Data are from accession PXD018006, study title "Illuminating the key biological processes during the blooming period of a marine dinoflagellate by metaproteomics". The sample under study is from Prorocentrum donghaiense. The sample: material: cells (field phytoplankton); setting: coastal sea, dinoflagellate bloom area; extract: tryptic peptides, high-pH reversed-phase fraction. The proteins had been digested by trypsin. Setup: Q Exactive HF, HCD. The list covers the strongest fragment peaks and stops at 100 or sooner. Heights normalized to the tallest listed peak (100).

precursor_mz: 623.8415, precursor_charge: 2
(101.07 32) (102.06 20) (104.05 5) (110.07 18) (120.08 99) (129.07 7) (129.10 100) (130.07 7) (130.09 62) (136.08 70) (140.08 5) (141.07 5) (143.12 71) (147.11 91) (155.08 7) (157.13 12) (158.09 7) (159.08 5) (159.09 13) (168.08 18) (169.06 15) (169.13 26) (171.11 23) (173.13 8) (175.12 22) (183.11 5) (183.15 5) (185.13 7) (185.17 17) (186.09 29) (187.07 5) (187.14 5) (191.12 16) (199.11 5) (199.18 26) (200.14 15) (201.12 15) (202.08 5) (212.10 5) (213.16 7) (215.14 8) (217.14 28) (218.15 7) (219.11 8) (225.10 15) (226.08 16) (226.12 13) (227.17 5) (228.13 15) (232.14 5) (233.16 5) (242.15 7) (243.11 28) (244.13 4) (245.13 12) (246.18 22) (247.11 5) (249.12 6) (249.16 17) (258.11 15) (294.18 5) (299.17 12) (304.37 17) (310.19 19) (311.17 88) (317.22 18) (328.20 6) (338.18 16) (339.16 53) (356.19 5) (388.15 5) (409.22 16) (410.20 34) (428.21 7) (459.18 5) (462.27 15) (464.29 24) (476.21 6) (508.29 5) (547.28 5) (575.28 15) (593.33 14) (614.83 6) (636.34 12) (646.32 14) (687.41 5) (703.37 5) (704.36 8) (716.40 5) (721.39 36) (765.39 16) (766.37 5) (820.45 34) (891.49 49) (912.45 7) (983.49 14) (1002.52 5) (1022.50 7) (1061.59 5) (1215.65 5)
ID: QGAVAVQEFAVK (0.40) / QAGVAVQEFAVK (0.30)
Two adjacent residues could be the other way round.
Fragment assignments (first sequence):
101.07  a1
102.06  immonium E
120.08  immonium F
129.07  internal-GA
129.10  y1-18
130.09  y1-17
143.12  internal-AV-28
147.11  y1
158.09  a2
168.08  b2-18
169.06  b2-17
171.11  internal-AV
186.09  b2
191.12  internal-FA-28
200.14  internal-VQ-28
219.11  internal-FA
228.13  internal-VQ
242.15  internal-AVA
246.18  y2
258.11  internal-QE
299.17  internal-AVQ
317.22  y3
328.20  a4
338.18  b4-18
339.16  b4-17
356.19  b4
409.22  b5-18
410.20  b5-17
428.21  internal-AVQE
464.29  y4
476.21  internal-QEFA
508.29  b6-18
593.33  y5
614.83  parent-18(2+)
636.34  b7-18
703.37  y6-18
704.36  y6-17
721.39  y6
765.39  b8-18
766.37  b8-17
820.45  y7
891.49  y8
912.45  b9-18
983.49  b10-18
1061.59  y10